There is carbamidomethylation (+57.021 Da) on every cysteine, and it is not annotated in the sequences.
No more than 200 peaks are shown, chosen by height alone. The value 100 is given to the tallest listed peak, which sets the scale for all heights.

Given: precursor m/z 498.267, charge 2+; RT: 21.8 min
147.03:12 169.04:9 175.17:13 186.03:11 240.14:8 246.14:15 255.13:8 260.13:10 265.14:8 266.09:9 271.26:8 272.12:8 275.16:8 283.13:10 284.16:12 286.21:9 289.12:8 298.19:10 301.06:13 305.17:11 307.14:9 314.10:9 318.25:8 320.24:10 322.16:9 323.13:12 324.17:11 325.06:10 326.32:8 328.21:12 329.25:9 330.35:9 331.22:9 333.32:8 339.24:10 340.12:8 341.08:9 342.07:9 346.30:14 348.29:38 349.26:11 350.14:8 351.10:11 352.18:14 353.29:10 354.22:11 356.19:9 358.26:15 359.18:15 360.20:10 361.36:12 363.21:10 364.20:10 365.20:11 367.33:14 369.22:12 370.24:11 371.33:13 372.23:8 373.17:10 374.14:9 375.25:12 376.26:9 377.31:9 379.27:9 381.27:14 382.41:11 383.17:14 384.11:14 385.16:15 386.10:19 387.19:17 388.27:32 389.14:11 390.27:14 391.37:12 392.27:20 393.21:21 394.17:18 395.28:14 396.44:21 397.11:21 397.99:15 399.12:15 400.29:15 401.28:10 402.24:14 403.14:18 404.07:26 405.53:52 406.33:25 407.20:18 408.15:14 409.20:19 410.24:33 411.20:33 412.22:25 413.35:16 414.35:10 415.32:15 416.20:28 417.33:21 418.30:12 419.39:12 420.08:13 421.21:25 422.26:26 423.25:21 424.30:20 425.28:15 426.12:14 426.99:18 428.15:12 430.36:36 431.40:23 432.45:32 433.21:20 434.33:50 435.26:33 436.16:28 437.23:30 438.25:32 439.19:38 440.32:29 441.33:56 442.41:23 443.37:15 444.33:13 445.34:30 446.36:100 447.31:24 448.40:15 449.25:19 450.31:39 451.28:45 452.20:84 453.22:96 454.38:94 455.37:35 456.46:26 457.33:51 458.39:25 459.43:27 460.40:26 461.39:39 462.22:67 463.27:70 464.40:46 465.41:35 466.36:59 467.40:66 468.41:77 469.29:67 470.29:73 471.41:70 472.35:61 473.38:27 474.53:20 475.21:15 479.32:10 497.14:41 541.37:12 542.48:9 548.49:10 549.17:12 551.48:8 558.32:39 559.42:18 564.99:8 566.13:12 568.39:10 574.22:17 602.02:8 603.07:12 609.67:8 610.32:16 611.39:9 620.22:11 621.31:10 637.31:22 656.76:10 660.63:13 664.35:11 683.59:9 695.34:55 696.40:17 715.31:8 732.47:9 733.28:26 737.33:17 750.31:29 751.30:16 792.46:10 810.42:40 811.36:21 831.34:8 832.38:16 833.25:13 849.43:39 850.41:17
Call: NADHQALVK
Chance of being right: 99%
Other contenders: none
Molecular formula: C42H70N14O14; Calculated mass: 994.5196 Da; Bond coverage: 8 of 8; From protein: Cytochrome c oxidase subunit IV (TCDM_05015, V5BF65); Species: Trypanosoma cruzi; Precursor neutral mass: 994.519 Da; Residues whose order the peaks leave open: none
Peak labels:
147.03 → y1
169.04 → b2-NH3
186.03 → b2
246.14 → y2
301.06 → b3
348.29 → y6^2
430.36 → y4
438.25 → b4
441.33 → y8^2
558.32 → y5
559.42 → y5 M+1
566.13 → b5
637.31 → b6
695.34 → y6
696.40 → y6 M+1
750.31 → b7
751.30 → b7 M+1
810.42 → y7
811.36 → y7 M+1
831.34 → b8-H2O
849.43 → b8
850.41 → b8 M+1

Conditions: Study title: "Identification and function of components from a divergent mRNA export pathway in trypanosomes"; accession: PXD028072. The biological source of the sample is Trypanosoma cruzi Dm28c. Sample conditions: strain: Dm28c; treatment: pull-down bait TcSub2. Proteolytic enzyme: trypsin. Measured on LTQ Orbitrap XL ETD. Fragment masses are of low resolution, good to about 0.5 m/z.